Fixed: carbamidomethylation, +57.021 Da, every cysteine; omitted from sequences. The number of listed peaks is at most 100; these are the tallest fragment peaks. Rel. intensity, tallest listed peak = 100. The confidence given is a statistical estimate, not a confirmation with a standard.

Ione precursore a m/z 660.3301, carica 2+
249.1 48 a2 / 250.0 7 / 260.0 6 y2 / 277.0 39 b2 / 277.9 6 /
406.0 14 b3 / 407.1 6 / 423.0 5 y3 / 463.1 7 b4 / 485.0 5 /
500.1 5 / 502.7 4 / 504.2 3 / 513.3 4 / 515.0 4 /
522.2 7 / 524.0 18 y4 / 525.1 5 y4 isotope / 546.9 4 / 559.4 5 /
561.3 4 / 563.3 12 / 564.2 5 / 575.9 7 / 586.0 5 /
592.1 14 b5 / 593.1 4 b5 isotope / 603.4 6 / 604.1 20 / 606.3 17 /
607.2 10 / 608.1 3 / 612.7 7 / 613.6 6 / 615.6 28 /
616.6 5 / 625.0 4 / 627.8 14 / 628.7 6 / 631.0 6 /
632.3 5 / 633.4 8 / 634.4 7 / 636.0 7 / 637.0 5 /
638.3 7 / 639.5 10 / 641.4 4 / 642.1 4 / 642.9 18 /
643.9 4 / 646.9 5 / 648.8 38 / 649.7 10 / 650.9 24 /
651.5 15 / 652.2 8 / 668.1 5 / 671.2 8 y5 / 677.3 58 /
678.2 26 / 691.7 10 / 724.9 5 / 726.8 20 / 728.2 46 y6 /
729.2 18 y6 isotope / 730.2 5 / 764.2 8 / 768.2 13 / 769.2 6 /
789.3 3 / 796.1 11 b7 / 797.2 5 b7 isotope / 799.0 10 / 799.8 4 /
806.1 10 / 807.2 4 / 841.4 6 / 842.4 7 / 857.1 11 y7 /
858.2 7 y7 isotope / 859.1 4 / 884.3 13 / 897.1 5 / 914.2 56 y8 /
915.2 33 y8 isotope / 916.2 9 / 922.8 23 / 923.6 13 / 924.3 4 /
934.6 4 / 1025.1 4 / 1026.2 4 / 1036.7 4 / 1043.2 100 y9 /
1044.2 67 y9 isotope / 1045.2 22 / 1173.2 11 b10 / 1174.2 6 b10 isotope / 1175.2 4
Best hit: LYEGEGFTYIK
Certainty: near certain, 99%
Modifications: none
Monoisotopic mass: 1318.6445 Da
Error: +0.9 ppm
Bond coverage: 9 of 10
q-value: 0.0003
Precursor neutral mass: 1318.646 Da

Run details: The proteins had been digested by trypsin. Fragmentation method: CID. The fragment scans are low resolution (about ±0.5 m/z).